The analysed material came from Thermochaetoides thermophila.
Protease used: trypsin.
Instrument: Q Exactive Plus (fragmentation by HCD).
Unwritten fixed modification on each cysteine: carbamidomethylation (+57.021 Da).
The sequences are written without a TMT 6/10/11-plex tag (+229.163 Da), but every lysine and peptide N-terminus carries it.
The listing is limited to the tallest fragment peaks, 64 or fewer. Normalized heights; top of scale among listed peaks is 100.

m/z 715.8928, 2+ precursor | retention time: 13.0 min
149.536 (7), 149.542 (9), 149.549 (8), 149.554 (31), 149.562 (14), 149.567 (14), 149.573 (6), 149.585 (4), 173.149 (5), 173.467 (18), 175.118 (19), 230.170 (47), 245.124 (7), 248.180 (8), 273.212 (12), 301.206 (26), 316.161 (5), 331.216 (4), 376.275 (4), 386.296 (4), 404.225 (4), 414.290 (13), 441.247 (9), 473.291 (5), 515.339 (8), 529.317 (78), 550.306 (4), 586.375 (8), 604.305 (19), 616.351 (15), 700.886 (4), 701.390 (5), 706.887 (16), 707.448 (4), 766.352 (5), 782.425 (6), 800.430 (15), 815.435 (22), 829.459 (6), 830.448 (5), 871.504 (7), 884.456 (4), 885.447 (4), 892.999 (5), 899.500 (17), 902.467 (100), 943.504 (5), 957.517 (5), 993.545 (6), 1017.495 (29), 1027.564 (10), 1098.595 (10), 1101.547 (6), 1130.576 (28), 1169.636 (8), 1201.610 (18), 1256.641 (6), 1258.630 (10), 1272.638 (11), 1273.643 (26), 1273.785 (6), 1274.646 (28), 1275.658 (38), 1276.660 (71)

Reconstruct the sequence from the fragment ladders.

With m/z 715.8928 and charge 2+, the precursor has a neutral mass of 1429.771 Da.

y series from the C-terminal end, starting value H2O + H+ (19.018):
y1 175.118: +156.100 = R
y? 404.225: +229.107 = a gap that may be Q + T (this step gives no order)
y? 815.435: +411.210 = a stretch of undetermined residues
y? 902.467: +87.032 = S
y? 1017.495: +115.028 = D
y? 1130.576: +113.081 = L/I
How far from the last y ion to MH+? 300.20 = A with the terminal +229.16

In the b series, reading runs from the N-terminus and begins at a proton (1.007):
b1 301.206: +300.199 = A with the terminal +229.16
b2 414.290: +113.084 = L/I
b3 529.317: +115.027 = D
b4 616.351: +87.034 = S
b6 800.430: +184.079 = a gap that may be P + S (this step gives no order)
b7 899.500: +99.070 = V
b8 1027.564: +128.064 = Q
b9 1098.595: +71.031 = A
b10 1169.636: +71.041 = A
Delta (MH+ - H2O - last b): 243.13 = a gap that may be R + S (this step gives no order)

Joining the ladders at b 1169.636 and y 175.118: 87.03 = S

The steps fix ALDS<184.079>VQAASR, where a mass stands for residues that they leave open. Each L may be isoleucine.

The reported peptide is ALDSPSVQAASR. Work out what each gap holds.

- PS: calculated 184.085, observed 184.079
The peptide's calculated mass is 1429.773 Da.

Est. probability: 99%
Ions assigned: y1 +R at 175.118, y4 +AAS at 404.225, y8 at 815.435, y9 +S at 902.467, y10 +D at 1017.495, y11 +L at 1130.576, b1 +A at 301.206, b2 +L at 414.290, b3 +D at 529.317, b4 +S at 616.351, b6 +PS at 800.430, b7 +V at 899.500, b8 +Q at 1027.564, b9 +A at 1098.595, b10 +A at 1169.636, y2-NH3 at 245.124, y3-NH3 at 316.161, y9-H2O at 884.456, y9-NH3 at 885.447, b6-H2O at 782.425, a1 at 273.212, a2 at 386.296, a7 at 871.504, precursor-H2O++ at 706.887, intact tag at 230.170